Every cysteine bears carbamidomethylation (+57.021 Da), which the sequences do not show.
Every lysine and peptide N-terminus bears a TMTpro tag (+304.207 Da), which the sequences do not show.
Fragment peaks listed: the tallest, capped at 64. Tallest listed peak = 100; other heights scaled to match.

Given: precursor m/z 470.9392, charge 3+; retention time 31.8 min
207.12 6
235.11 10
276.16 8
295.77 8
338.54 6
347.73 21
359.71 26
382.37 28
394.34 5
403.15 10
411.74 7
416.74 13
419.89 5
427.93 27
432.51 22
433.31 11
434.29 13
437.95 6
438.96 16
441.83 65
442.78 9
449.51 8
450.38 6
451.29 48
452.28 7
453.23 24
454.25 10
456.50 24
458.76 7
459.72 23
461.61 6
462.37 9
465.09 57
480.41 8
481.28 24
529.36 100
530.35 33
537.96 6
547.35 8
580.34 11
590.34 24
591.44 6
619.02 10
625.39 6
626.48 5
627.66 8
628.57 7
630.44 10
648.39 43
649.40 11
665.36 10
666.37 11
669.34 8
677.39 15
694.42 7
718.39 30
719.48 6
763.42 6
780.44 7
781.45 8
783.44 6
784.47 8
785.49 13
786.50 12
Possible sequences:
  ELTPHPSGLR	99%
Mods: only the fixed ones; Chemical formula: C56[13C]7H104N16[15N]2O18; Calculated monoisotopic mass: 1409.7952 Da; Share of listed intensity explained: 39%; Cleavages seen: 6 of 9; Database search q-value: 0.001; Protein match: Gap junction delta-2 protein (GJD2, Q9UKL4); Protein positions: 173-182; Species: Homo sapiens; Measured neutral mass: 1409.796 Da; Residues whose order the peaks leave open: P6-L9
Ions assigned: 382.37 is y7++ | 434.29 is b1+ | 441.83 is b5++ | 465.09 is parent-H2O+++ | 529.36 is y5+ | 530.35 is y5+ M+1 | 547.35 is b2+ | 619.02 is b9++ | 630.44 is b3-H2O+ | 648.39 is b3+ | 649.40 is b3+ M+1 | 666.37 is y6+ | 763.42 is y7+

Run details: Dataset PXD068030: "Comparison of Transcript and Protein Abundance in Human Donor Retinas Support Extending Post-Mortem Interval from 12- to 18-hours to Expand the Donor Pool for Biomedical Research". Taxon: Homo sapiens. Sample conditions: material: retina (macular punch inferior to fovea); mixed in multiplex: post-mortem interval 12 h and 18 h, 7 donors; fraction: high pH fraction 21% acetonitrile. Proteins were cut into peptides with trypsin. Acquisition: CID on Orbitrap Eclipse. Fragment m/z values are accurate only to about 0.5.